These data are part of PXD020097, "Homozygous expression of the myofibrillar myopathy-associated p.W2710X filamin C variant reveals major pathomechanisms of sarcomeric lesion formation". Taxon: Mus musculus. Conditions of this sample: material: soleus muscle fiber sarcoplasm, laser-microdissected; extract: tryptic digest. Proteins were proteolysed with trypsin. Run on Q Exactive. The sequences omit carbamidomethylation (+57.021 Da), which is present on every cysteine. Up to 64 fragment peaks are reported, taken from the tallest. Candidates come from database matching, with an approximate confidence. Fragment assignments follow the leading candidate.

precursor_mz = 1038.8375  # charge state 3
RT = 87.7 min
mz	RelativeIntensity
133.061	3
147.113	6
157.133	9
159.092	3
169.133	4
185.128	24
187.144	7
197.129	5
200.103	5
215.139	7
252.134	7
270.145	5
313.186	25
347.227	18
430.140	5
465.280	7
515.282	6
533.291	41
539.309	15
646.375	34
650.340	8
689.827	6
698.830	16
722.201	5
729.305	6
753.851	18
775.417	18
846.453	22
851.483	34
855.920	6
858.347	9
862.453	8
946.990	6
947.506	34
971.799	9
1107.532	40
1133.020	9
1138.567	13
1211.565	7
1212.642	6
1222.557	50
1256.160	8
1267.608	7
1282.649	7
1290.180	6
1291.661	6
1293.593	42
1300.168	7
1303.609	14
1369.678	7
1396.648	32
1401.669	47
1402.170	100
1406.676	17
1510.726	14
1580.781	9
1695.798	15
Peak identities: [(147.113, "y1 +K"), (347.227, "y3 +TV"), (533.291, "y5 +GE"), (646.375, "y6 +L"), (775.417, "y7 +E"), (846.453, "y8 +A"), (947.506, "y9 +T"), (1107.532, "y10 +C"), (1222.557, "y11 +D"), (1293.593, "y12 +A"), (1406.676, "y13 +L"), (1303.609, "y22(2+)"), (1401.669, "y24(2+) +PV"), (185.128, "b2 +LA"), (313.186, "b3 +Q"), (851.483, "b7"), (946.990, "b16(2+)"), (515.282, "y5-18"), (157.133, "a2"), (169.133, "int(PV-28)"), (197.129, "int(PV)"), (200.103, "int(AQ)"), (539.309, "int(PVWR)"), (729.305, "int(PPEFEE)"), (159.092, "immonium W"), (1402.170, "y24(2+) isotope")]
Ranking:
1. LAQPVWRPPEFEEELADCTAELGETVK: 0.99
Formula: C138H212N34O46S
Monoisotopic mass: 3113.5016 Da
Matched intensity: 69%
Bond coverage: 15 of 26
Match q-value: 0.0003
Source protein: Obscurin (Obscn, A2AAJ9)
Protein positions: 6955-6981
Precursor neutral mass: 3113.491 Da
Order not fixed by the main ion series: L1-A2, P4-V5, W6-R7, P8-E14, G23-E24, T25-V26